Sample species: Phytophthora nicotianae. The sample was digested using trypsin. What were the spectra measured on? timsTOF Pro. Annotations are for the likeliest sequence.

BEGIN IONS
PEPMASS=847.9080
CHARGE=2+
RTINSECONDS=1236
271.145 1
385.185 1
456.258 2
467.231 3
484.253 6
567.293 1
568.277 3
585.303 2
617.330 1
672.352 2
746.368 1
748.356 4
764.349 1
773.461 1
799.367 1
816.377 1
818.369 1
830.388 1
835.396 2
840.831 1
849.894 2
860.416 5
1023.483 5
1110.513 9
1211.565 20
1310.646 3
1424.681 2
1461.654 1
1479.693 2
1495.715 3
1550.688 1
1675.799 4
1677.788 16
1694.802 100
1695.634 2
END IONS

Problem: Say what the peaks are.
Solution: 271.145 -> b3, 385.185 -> b4, 456.258 -> a5, 467.231 -> b5-17, 484.253 -> b5, 567.293 -> b6-18, 568.277 -> b6-17, 585.303 -> b6, 617.330 -> y5, 746.368 -> y6, 748.356 -> y13^2, 818.369 -> b8-17, 835.396 -> b8, 860.416 -> y7, 1023.483 -> y8, 1110.513 -> y9, 1211.565 -> y10, 1310.646 -> y11, 1424.681 -> y12, 1495.715 -> y13, 1694.802 -> precursor

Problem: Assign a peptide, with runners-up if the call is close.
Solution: AQANVTSYNEDDLVR
Confidence: firm, 99%
Alternatives: none

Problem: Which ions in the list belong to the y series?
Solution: y5, y6, y7, y8, y9, y10, y11, y12 and y13.

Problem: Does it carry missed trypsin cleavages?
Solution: No site was missed.

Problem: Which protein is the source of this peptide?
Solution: Syntaxin-12 (AM587_10015980, W2LKZ6), residues 188 to 202 (other genes whose proteins hold it: 2).

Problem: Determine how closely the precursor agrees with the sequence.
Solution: The calculated m/z is 847.9026, so the error is +6.3 ppm.